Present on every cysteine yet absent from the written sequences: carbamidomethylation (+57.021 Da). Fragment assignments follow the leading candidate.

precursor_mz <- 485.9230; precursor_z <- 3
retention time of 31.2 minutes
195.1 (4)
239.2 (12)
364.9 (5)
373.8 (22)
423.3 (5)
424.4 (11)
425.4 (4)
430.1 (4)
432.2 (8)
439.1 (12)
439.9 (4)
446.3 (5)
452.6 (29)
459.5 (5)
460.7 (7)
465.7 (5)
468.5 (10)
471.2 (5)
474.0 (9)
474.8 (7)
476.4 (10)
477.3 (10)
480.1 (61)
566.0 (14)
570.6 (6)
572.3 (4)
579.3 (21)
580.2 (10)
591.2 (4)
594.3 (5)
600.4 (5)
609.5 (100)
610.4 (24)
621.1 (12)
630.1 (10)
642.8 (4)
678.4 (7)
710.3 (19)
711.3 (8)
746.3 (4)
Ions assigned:
432.2 → y4+
579.3 → y5+ +F
710.3 → y6+ +M
424.4 → y7++ +H
566.0 → y10++ +GLI
609.5 → y11++ +S
452.6 → y12+++ +H
239.2 → b2+ +TH
746.3 → b7+
373.8 → b7++
439.1 → b8++ +M
480.1 → parent-H2O+++
580.2 → y5+ isotope
711.3 → y6+ isotope
Candidate sequences:
1. THSGLIHMFSIGR: 0.99
Mods: none | Calculated mass: 1454.7453 Da | Explained intensity: 65% | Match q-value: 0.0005 | From protein: Carboxypeptidase A6 (CPA6, Q8N4T0) | Protein positions: 155-167 | Taxon: Homo sapiens | Residues whose order the peaks leave open: G4-I6, S10-R13

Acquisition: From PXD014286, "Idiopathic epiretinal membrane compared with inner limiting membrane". The sample was prepared from Homo sapiens. Recorded for this sample: material: epiretinal membrane; clinical group: idiopathic epiretinal membrane. Cleavage enzyme: trypsin. Mass spectrometer Orbitrap Fusion, fragmentation CID. Low-resolution MS/MS; allow 0.5 m/z on fragment masses.